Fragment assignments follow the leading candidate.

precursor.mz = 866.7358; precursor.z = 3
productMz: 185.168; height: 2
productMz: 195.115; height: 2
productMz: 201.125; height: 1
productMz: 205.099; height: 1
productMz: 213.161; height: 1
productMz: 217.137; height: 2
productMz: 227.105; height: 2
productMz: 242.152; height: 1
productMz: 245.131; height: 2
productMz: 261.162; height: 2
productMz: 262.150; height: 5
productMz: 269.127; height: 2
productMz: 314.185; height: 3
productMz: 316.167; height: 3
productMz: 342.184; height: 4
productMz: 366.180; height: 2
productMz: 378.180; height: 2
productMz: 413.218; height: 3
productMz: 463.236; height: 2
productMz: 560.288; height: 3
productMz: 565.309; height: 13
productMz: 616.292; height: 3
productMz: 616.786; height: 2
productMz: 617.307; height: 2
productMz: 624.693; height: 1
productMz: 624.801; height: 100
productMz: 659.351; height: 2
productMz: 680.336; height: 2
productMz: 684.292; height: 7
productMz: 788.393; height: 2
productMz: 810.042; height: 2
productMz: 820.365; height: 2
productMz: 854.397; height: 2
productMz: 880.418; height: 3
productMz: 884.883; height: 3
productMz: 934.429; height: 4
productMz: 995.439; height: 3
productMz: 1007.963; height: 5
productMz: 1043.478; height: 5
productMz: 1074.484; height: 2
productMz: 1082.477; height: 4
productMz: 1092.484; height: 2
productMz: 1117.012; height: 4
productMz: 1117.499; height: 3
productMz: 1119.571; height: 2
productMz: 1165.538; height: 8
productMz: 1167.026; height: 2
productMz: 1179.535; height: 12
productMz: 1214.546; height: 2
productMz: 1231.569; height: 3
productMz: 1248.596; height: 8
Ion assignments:
ion	m/z
b3	269.127
internal-PFA	316.167
internal-PPF	342.184
b4	366.180
y3-NH3	378.180
internal-PPFA	413.218
internal-PFAF	463.236
internal-PPFAF	560.288
y5	565.309
y11-NH3 2+	616.292
y11 2+	624.801
internal-PPFAFV	659.351
y6	680.336
internal-PRDAED	684.292
y14 2+	820.365
y8	880.418
y15 2+	884.883
y16 2+	934.429
y9	995.439
y17 2+	1007.963
y18 2+	1043.478
y19 2+	1117.012
y20 2+	1165.538
y11-NH3	1231.569
y11	1248.596
Call: [Carbamidomethyl]-GGPPFAFVEFEDPRDAEDAVYGR - likely

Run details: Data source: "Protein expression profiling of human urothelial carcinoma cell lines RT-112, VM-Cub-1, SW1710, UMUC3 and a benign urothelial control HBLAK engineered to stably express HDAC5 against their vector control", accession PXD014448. The sample material stems from Homo sapiens. Sample details: strain: VM-CUB-1; material: cultured cells; genotype: empty vector control; health: urothelial carcinoma; medium: DMEM GlutaMAX with 10% fetal calf serum. Digestion: trypsin. Mass spectrometer: Q Exactive. Fragmentation method: HCD.